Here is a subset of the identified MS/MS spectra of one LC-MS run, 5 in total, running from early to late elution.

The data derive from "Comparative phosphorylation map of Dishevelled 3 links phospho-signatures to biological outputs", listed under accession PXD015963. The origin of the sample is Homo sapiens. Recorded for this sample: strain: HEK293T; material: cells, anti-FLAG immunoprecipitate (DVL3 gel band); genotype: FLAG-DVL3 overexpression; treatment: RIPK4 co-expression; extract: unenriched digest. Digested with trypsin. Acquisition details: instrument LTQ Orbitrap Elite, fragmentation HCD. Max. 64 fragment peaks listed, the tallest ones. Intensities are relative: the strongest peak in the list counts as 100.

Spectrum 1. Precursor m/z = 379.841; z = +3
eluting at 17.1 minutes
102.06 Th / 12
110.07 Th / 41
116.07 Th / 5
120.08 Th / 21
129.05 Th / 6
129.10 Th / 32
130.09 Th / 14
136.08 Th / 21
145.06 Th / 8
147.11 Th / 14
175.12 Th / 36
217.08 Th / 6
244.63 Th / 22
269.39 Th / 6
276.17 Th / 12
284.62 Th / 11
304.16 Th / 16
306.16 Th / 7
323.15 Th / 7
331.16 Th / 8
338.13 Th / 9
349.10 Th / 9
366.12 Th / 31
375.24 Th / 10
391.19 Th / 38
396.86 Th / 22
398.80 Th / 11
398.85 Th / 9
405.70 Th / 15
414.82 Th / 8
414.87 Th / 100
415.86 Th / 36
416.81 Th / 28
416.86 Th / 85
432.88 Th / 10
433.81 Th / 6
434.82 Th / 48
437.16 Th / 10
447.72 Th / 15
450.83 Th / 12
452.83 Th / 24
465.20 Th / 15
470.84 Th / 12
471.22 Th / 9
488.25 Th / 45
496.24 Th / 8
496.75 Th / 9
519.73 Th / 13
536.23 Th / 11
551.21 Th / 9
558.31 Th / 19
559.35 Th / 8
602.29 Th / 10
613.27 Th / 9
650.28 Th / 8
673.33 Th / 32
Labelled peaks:
* 175.12 = y(1) +R
* 304.16 = y(2) +E
* 391.19 = y(3) +S
* 488.25 = y(4) +P
* 244.63 = y(4)(2+)
* 602.29 = y(5) +N
* 673.33 = y(6) +A
* 405.70 = y(7)(2+) +H
* 519.73 = y(8)(2+) +C[+125.0477]
* 465.20 = b(3) +VC[+125.0477]H
* 536.23 = b(4) +A
* 650.28 = b(5) +N
* 471.22 = y(4)-17
* 323.15 = int HAN
* 437.16 = int C[+125.0477]HA
* 102.06 = imm(E)
* 110.07 = imm(H)
Assignment: VC[+125.0477]HANPSER
ID confidence: 0.90
Taxon: Homo sapiens
Measured neutral mass: 1136.501 Da

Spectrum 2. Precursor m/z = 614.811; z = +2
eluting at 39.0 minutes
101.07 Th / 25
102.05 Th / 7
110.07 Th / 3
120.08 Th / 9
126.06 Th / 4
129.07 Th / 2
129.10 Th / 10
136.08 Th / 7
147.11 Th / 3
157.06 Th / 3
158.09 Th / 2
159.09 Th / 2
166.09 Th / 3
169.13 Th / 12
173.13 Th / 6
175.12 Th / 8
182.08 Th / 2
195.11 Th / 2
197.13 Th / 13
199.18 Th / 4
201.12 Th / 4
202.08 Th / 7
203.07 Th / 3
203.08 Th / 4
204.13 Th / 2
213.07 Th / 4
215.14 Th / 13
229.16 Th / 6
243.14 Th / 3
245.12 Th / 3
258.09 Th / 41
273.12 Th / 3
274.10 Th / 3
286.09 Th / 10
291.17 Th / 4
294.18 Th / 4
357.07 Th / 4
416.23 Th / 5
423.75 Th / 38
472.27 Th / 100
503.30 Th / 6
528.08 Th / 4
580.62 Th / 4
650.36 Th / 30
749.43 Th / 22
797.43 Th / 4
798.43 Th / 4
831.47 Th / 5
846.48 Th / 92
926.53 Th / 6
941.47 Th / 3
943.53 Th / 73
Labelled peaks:
* 175.12 = y(1) +R
* 503.30 = y(4) +NTL
* 650.36 = y(5) +F
* 749.43 = y(6) +V
* 846.48 = y(7) +P
* 423.75 = y(7)(2+)
* 943.53 = y(8) +P
* 472.27 = y(8)(2+)
* 286.09 = b(2) +GC[+125.0477]
* 158.09 = y(1)-17
* 258.09 = a(2)
* 169.13 = int PV-28
* 195.11 = int PP
* 197.13 = int PV
* 215.14 = int TL
* 294.18 = int PPV
* 120.08 = imm(F)
Assignment: GC[+125.0477]PPVFNTLR
ID confidence: 0.90
Taxon: Homo sapiens
Measured neutral mass: 1227.607 Da

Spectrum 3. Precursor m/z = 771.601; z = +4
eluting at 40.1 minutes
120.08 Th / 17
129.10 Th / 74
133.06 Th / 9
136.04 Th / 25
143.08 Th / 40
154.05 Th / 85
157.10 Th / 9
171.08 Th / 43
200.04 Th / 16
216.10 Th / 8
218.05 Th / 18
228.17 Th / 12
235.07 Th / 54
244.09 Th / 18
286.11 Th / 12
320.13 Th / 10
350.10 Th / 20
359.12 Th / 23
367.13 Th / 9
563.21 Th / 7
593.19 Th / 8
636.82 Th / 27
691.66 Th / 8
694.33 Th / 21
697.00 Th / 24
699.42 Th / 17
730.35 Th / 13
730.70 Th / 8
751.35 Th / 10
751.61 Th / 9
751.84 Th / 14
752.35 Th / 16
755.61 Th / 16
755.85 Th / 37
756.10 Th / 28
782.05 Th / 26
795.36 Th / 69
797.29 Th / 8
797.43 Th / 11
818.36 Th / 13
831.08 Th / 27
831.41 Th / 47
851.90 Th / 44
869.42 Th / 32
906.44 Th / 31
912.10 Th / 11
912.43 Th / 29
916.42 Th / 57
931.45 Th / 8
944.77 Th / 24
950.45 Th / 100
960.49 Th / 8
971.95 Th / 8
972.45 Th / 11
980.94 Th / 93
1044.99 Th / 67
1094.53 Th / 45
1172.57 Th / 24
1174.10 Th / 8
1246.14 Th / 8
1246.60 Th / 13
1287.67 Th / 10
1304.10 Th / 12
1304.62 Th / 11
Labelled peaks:
* 818.36 = y(6)
* 931.45 = y(7) +L
* 636.82 = y(10)(2+) +NAR
* 694.33 = y(11)(2+) +D
* 751.84 = y(12)(2+) +D
* 795.36 = y(13)(2+) +S
* 851.90 = y(14)(2+) +I
* 916.42 = y(15)(2+) +E
* 980.94 = y(16)(2+) +E
* 1044.99 = y(17)(2+) +K
* 697.00 = y(17)(3+)
* 1094.53 = y(18)(2+) +V
* 1172.57 = y(20)(2+) +GV
* 782.05 = y(20)(3+)
* 831.08 = y(21)(3+) +F
* 869.42 = y(22)(3+) +D
* 912.10 = y(23)(3+) +Q
* 950.45 = y(24)(3+) +D
* 235.07 = b(2) +SM[+15.9949]
* 350.10 = b(3) +D
* 593.19 = b(5) +QD
* 171.08 = b(2)-64
* 286.11 = b(3)-64
* 129.10 = int GV-28
* 157.10 = int GV
* 216.10 = int DQ-28
* 228.17 = int VK
* 244.09 = int DQ
* 320.13 = int DFG
* 359.12 = int DQD
* 120.08 = imm(F)
* 752.35 = y(12)(2+) isotope
* 831.41 = y(21)(3+) isotope
* 912.43 = y(23)(3+) isotope
Assignment: SM[+15.9949]DQDFGVVKEEISDDNARLPC[+125.0477]FNGR
ID confidence: 0.90
Taxon: Homo sapiens
Measured neutral mass: 3082.375 Da

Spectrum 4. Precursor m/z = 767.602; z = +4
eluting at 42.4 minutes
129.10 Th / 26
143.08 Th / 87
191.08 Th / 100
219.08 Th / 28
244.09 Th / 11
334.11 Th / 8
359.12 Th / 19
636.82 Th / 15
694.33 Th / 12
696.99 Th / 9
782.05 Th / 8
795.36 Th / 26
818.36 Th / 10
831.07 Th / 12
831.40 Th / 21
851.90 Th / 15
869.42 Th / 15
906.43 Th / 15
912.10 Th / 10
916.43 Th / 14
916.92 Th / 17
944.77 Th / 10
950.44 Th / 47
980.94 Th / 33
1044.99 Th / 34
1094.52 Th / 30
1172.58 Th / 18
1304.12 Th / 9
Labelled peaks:
* 818.36 = y(6)
* 636.82 = y(10)(2+)
* 694.33 = y(11)(2+) +D
* 795.36 = y(13)(2+) +SD
* 851.90 = y(14)(2+) +I
* 916.43 = y(15)(2+) +E
* 980.94 = y(16)(2+) +E
* 1044.99 = y(17)(2+) +K
* 696.99 = y(17)(3+)
* 1094.52 = y(18)(2+) +V
* 1172.58 = y(20)(2+) +GV
* 782.05 = y(20)(3+)
* 831.07 = y(21)(3+) +F
* 869.42 = y(22)(3+) +D
* 912.10 = y(23)(3+) +Q
* 950.44 = y(24)(3+) +D
* 219.08 = b(2) +SM
* 334.11 = b(3) +D
* 191.08 = a(2)
* 244.09 = int DQ
* 359.12 = int DQD
* 831.40 = y(21)(3+) isotope
Assignment: SMDQDFGVVKEEISDDNARLPC[+125.0477]FNGR
ID confidence: 0.90
Taxon: Homo sapiens
Measured neutral mass: 3066.379 Da

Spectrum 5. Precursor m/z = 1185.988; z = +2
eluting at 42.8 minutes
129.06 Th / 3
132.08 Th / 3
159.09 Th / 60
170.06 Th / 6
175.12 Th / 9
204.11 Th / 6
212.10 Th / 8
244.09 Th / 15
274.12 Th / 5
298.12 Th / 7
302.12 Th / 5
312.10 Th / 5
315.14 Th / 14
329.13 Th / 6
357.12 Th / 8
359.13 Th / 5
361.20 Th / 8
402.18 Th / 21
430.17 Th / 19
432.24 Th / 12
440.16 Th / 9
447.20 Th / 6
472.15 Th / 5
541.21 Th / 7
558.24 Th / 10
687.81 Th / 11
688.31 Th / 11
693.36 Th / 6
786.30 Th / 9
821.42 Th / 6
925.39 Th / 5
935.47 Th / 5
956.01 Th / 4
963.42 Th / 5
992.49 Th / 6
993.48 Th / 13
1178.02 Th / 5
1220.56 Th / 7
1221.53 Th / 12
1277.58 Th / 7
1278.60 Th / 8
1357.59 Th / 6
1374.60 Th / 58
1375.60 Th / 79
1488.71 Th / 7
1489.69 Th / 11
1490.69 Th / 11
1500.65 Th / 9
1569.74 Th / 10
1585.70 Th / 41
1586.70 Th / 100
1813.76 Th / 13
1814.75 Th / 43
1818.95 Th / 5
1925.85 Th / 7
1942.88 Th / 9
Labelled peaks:
* 175.12 = y(1) +R
* 361.20 = y(2) +W
* 432.24 = y(3) +A
* 693.36 = y(5) +NF
* 821.42 = y(6) +Q
* 1374.60 = y(11)
* 687.81 = y(11)(2+)
* 1585.70 = y(13) +PN
* 1813.76 = y(14) +C[+125.0477]
* 129.06 = b(2) +AG
* 244.09 = b(3) +D
* 430.17 = b(4) +W
* 558.24 = b(5) +Q
* 786.30 = b(6) +C[+125.0477]
* 1357.59 = y(11)-17
* 541.21 = b(5)-17
* 402.18 = a(4)
* 359.13 = int GDW
* 440.16 = int C[+125.0477]PN
* 159.09 = imm(W)
* 688.31 = y(11)(2+) isotope
* 1375.60 = y(11) isotope
Assignment: AGDWQC[+125.0477]PNPGC[+125.0477]GNQNFAWR
ID confidence: 0.90
Taxon: Homo sapiens
Measured neutral mass: 2369.961 Da